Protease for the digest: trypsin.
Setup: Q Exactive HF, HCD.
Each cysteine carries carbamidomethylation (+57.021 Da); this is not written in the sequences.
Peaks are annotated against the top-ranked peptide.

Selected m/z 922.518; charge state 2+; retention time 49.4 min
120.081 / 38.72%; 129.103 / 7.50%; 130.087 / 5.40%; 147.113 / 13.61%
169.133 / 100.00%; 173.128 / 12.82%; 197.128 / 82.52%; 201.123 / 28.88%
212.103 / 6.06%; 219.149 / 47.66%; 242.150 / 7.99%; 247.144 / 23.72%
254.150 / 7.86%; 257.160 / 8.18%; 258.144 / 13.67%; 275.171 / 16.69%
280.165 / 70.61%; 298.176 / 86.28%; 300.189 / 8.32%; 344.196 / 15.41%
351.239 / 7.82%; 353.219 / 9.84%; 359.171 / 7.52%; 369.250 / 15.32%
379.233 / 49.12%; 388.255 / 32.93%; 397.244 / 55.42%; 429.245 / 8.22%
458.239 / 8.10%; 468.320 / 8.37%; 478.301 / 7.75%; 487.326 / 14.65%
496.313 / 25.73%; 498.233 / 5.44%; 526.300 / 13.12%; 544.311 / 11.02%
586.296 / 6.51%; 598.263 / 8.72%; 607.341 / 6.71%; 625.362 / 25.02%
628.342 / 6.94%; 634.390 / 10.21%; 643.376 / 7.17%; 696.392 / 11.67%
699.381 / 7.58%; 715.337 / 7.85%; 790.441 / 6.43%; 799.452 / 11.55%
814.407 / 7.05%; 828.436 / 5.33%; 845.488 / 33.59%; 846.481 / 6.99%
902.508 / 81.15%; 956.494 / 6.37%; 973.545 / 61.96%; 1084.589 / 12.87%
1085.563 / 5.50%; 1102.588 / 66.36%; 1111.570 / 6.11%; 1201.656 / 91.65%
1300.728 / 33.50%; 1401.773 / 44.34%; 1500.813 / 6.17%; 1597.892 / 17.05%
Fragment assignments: 147.113 [y(1) +K] | 275.171 [y(2) +Q] | 388.255 [y(3) +L] | 487.326 [y(4) +V] | 634.390 [y(5) +F] | 845.488 [y(7) +PN] | 902.508 [y(8) +G] | 973.545 [y(9) +A] | 1102.588 [y(10) +E] | 1201.656 [y(11) +V] | 1300.728 [y(12) +V] | 1401.773 [y(13) +T] | 1597.892 [y(15) +PV] | 799.452 [y(15)++] | 247.144 [b(2) +FV] | 344.196 [b(3) +P] | 544.311 [b(5) +VT] | 643.376 [b(6) +V] | 129.103 [y(1)-H2O] | 130.087 [y(1)-NH3] | 257.160 [y(2)-H2O] | 258.144 [y(2)-NH3] | 1085.563 [y(10)-NH3] | 790.441 [y(15)-H2O++] | 526.300 [b(5)-H2O] | 219.149 [a(2)] | 169.133 [VP-CO internal] | 173.128 [VT-CO internal] | 197.128 [VP internal] | 201.123 [VT internal] | 212.103 [PN internal] | 242.150 [LQ internal] | 280.165 [PVT-H2O internal] | 298.176 [PVT internal] | 300.189 [VTV internal] | 359.171 [PNF internal] | 397.244 [VPVT internal] | 458.239 [PNFV internal] | 496.313 [PVTVV internal] | 699.381 [PNFVLQ internal] | 120.081 [immonium F]
Top hit: FVPVTVVEAGPNFVLQK
Estimated confidence: 0.99
Modifications: none
Monoisotopic mass: 1843.0244 Da
Share of listed intensity explained: 84%
Backbone bonds with an ion: 14 of 16
Observed mass: 1843.021 Da